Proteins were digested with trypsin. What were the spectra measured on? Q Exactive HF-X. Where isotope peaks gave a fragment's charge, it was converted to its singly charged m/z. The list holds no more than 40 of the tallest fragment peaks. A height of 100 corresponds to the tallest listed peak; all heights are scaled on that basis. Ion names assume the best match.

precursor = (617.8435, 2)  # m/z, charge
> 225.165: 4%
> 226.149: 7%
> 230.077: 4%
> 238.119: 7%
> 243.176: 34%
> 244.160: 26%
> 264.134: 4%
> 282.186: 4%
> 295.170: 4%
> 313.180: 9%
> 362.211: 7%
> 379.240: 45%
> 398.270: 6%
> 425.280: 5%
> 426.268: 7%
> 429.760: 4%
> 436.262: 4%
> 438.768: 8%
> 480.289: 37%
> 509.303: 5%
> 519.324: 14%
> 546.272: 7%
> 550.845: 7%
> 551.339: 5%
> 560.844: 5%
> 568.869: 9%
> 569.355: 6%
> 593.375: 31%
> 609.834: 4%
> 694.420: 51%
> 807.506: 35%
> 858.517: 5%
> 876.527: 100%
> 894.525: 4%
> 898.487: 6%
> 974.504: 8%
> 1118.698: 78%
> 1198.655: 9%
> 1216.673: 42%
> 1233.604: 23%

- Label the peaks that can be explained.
  m/z 282.186: y2 +TR[+6.0201]
m/z 379.240: y3 +P
m/z 480.289: y4 +T
m/z 593.375: y5 +L
m/z 694.420: y6 +T
m/z 807.506: y7 +L
m/z 974.504: y8 +S[+79.9663]
m/z 362.211: y3-17
m/z 876.527: y8-98
m/z 438.768: y8-98^2+
m/z 243.176: b2-18
m/z 244.160: b2-17

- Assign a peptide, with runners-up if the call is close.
  QK[+4.0251]S[+79.9663]LTLTPTR[+6.0201]
Assignment confidence: 99%

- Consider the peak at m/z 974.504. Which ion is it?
  What appears at m/z 974.504 is y8, namely the last 8 residues (SLTLTPTR), charge 1+.

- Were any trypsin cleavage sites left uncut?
  Zero missed sites.

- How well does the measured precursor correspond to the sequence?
  Error -0.2 ppm vs. calculated m/z 617.8436.